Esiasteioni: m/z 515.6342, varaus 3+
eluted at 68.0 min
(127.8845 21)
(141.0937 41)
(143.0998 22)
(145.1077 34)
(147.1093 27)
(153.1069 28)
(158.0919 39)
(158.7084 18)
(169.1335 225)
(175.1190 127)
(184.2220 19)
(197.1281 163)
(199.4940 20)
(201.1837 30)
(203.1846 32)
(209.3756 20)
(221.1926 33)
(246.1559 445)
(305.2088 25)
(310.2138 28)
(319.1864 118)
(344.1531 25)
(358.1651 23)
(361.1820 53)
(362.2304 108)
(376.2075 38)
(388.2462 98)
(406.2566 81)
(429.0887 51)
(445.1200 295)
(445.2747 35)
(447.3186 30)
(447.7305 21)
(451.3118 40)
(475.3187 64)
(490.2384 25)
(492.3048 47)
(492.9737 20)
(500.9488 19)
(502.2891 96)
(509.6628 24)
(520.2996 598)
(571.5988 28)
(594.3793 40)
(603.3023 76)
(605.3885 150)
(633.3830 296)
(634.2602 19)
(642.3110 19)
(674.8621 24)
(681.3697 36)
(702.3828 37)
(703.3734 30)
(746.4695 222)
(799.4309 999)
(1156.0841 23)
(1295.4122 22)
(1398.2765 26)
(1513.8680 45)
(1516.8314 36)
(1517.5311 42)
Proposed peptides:
* (+304.21)-TNIIPVIEDAR [0.50]
* (+304.21)-TNIIPVLEDAR [0.50]
Ions assigned for the first candidate: 158.0919 is y1-NH3, 169.1335 is PV-CO internal, 175.1190 is y1, 197.1281 is PV internal, 246.1559 is y2, 305.2088 is tag ion, 310.2138 is IPV internal, 344.1531 is y3-NH3, 358.1651 is IED internal, 361.1820 is y3, 406.2566 is b1, 490.2384 is y4, 492.3048 is a2, 502.2891 is b2-H2O, 520.2996 is b2, 603.3023 is y5, 605.3885 is a3, 633.3830 is b3, 702.3828 is y6, 746.4695 is b4, 799.4309 is y7

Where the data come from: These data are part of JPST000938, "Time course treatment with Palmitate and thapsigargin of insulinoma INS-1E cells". Sample: Rattus rattus. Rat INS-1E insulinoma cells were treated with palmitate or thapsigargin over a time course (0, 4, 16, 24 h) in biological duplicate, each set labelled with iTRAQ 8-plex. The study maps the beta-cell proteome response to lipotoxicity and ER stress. Experimental condition: material: INS-1E insulinoma cells; strain: INS-1E. Proteins were subjected to digestion with trypsin. Mass spectrometer: LTQ Orbitrap Velos. Fragmentation method: HCD.